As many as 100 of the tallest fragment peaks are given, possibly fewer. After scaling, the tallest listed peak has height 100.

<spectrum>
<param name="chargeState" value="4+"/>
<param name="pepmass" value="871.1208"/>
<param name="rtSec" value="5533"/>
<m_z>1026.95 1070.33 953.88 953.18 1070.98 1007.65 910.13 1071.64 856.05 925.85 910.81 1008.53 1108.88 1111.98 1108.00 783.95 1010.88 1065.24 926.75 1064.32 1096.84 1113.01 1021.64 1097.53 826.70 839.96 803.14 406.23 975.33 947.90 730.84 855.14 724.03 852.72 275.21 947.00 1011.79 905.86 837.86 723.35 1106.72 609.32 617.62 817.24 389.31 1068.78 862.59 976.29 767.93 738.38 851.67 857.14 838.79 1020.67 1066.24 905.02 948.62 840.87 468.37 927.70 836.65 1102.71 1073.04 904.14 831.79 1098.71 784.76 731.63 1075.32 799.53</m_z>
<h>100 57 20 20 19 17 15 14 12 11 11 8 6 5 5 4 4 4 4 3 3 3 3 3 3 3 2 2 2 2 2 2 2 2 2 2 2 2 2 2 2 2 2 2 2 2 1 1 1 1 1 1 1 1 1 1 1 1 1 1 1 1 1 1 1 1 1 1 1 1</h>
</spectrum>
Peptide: C[Carbamidomethyl]NMGYEYSERGDAVC[Propionamide]TESGWRPLPSC[Carbamidomethyl]EEK - 80%
Measured neutral mass: 3480.454 Da
Fragment ions: 953.18 -> y24+++; 910.13 -> y23+++; 925.85 -> y15++; 1108.00 -> y28+++; 1097.53 -> y9-H2O; 406.23 -> b3; 275.21 -> b2; 1098.71 -> y9-H2O iso1

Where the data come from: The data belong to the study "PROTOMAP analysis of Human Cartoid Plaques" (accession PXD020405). The sample derives from Homo sapiens. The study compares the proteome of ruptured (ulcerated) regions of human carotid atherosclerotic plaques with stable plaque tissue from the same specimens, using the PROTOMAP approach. Sample details: material: carotid atherosclerotic plaque tissue; clinical group: carotid atherosclerosis; method: SDS-PAGE in-gel tryptic digest, label-free LC-MS/MS; fraction: gel band 3. Enzyme: trypsin. Precursor fragmentation: CID. Low-resolution MS/MS; allow 0.5 m/z on fragment masses.